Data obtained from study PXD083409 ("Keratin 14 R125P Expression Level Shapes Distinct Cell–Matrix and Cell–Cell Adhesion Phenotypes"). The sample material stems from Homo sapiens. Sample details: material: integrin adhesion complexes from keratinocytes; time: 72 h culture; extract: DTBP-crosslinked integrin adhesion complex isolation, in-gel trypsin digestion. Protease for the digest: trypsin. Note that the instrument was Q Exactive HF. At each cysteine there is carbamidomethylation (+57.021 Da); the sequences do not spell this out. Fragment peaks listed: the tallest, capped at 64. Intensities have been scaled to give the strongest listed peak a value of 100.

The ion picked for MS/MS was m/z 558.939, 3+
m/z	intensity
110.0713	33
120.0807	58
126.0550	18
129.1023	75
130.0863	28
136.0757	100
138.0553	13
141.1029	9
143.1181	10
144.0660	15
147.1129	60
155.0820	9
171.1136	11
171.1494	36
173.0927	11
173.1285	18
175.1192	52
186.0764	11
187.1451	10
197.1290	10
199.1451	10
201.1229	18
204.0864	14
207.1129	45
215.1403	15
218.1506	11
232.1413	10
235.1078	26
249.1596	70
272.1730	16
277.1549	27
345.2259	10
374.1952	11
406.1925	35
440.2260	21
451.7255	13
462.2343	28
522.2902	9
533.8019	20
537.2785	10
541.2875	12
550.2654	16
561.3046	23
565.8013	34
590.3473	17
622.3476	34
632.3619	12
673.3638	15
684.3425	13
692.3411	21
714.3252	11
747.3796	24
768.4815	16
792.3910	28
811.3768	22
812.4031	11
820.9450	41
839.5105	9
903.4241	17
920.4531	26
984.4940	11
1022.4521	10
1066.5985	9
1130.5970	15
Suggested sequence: RPGEPFNGQMVTEGR (99%)
Modifications: none
Chemical formula: C70H111N23O23S
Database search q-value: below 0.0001
Source protein: Thrombospondin type-1 domain-containing protein 4 (THSD4, Q6ZMP0)
Location: 542-556
Species: Homo sapiens
Precursor neutral mass: 1673.795 Da
Peak assignments: 120.0807: Imm-F, 175.1192: y1, 232.1413: y2, 440.2260: b4, 462.2343: y4, 537.2785: b5, 561.3046: y5, 684.3425: b6, 692.3411: y6